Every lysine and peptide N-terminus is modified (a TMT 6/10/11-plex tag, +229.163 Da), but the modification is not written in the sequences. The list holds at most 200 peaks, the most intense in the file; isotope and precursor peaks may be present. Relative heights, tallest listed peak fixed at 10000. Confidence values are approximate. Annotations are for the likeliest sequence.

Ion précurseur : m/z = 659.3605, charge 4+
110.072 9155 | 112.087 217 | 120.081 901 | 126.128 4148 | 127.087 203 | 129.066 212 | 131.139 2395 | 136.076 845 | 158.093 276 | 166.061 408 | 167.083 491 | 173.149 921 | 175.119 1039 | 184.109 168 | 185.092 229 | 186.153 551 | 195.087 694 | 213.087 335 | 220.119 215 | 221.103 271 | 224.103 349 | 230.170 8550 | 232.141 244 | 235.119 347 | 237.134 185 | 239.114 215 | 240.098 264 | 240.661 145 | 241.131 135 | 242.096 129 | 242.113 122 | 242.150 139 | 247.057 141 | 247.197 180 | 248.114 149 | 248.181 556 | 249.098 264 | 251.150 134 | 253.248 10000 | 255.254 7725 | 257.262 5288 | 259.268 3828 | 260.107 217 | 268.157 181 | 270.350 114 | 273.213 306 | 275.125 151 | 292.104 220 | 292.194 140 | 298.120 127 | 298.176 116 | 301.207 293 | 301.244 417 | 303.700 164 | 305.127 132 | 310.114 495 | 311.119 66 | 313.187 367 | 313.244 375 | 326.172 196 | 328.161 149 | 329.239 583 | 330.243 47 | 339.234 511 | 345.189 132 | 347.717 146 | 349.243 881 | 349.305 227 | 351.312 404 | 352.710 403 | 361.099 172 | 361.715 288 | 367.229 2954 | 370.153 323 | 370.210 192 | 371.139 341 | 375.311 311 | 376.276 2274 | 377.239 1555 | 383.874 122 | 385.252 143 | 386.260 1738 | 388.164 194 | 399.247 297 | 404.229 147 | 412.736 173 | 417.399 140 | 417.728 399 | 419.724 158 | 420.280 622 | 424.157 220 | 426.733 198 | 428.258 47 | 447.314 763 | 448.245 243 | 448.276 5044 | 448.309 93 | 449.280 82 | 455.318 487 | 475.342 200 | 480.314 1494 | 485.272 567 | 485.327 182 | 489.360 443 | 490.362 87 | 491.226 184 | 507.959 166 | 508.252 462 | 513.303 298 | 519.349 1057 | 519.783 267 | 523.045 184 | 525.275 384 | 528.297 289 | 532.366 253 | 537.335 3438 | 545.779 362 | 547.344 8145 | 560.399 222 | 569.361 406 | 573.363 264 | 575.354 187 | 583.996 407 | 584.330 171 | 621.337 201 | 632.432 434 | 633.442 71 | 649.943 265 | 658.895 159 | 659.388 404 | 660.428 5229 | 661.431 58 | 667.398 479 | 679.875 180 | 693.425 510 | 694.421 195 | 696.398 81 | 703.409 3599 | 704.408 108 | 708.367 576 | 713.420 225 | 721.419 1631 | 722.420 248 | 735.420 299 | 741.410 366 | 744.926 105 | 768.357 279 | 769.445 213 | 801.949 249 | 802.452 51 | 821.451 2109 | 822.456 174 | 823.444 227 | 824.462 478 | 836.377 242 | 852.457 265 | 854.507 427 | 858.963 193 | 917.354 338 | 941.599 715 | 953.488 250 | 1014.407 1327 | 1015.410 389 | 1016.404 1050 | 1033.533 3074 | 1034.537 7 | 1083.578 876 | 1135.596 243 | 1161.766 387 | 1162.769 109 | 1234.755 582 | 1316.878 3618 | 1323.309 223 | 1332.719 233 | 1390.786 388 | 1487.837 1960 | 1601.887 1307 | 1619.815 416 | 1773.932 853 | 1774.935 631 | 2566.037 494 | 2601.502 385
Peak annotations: y1 = 175.119, b1 = 377.239, b2 = 448.276, b3 = 547.344, b5++ = 399.247, b6 = 854.507, b7++ = 485.272, b8 = 1083.578, b10++ = 769.445, b10+++ = 513.303, b12+++ = 583.996, y1-NH3 = 158.093, y2-NH3 = 305.127, y3-CH4SO = 345.189, y4-CH4SO = 508.252, y5-CH4SO = 621.337, y6-CH4SO = 708.367, y7-CH4SO = 821.451, y9-CH4SO = 1033.533, y10-CH4SO = 1390.786, y11-CH4SO = 1487.837, y12-CH4SO = 1601.887, y14-CH4SO = 1773.932, a1 = 349.243, a2 = 420.280, a3 = 519.349, int. HGD = 310.114, int. PDI = 326.172, int. HGDN = 424.157, int. NPK = 569.361, int. PKPD = 667.398, imm H = 110.072, imm R-NH3 = 112.087, imm F = 120.081, imm Y = 136.076, whole tag = 230.170, tag reporter = 126.128, tag reporter = 131.139, int. HGD iso1 = 311.119, b2 iso1 = 449.280, b12+++ iso1 = 584.330, y7-CH4SO iso1 = 822.456, y9-CH4SO iso1 = 1034.537, y14-CH4SO iso1 = 1774.935
Ranking: {"FAVIHGDNPKPDISIYSM[+15.9949]R": "near certain, 98%"}
PTMs: oxidation on M18
Formula: C113[13C]8H190N28[15N]2O33S
Bonds covered: 10 of 18
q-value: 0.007
From protein: Eukaryotic translation initiation factor 3 subunit B (KIW84_051174, A0A9D4WLU4)
Organism: Pisum sativum

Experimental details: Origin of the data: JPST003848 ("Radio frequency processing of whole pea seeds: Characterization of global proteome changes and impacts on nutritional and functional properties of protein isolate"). The sample is from Lathyrus oleraceus subsp. oleraceus. Protein isolate from pea seeds, TMT labelling, fractionation into 8 fractions per plex, LC-MS/MS on Q Exactive. Sample details: material: seed protein isolate. The peptides come from proteins digested with trypsin. Run on Q Exactive.